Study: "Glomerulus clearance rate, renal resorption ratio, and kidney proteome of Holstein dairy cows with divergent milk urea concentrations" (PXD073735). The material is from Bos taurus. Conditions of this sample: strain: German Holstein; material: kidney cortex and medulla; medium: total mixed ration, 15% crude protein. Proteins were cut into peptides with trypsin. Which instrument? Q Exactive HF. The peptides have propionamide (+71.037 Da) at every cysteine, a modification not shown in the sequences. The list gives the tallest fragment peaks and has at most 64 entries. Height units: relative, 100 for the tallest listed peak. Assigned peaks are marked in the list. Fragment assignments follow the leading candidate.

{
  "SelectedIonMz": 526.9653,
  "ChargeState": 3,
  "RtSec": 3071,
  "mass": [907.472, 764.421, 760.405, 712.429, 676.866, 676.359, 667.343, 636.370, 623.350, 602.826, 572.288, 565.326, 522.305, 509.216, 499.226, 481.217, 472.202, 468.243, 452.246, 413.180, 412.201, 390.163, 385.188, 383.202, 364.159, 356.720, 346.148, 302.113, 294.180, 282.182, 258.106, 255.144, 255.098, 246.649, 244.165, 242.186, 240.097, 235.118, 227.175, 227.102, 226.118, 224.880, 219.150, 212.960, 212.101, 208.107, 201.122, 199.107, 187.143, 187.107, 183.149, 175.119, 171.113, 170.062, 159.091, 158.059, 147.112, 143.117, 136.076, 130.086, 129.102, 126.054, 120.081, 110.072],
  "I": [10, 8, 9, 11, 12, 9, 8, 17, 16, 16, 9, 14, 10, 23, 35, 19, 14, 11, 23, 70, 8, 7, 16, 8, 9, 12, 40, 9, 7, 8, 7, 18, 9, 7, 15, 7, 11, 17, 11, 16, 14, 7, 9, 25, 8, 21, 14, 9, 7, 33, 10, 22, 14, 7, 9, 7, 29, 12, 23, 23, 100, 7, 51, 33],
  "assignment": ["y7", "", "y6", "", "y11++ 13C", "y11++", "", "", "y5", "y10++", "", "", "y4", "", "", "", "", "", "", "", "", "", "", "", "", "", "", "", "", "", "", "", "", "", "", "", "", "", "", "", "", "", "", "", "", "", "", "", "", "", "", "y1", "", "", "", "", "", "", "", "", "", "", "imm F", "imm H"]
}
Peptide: KVFPTVFHTSFIR - 0.99
Chemical formula: C77H115N19O17
Calculated mass: 1577.8718 Da
Matched intensity: 17%
Bond coverage: 7 of 12
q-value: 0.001
Species: Bos taurus
Measured neutral mass: 1577.874 Da
Order not fixed by the main ion series: K1-V2, P4-V6, S10-I12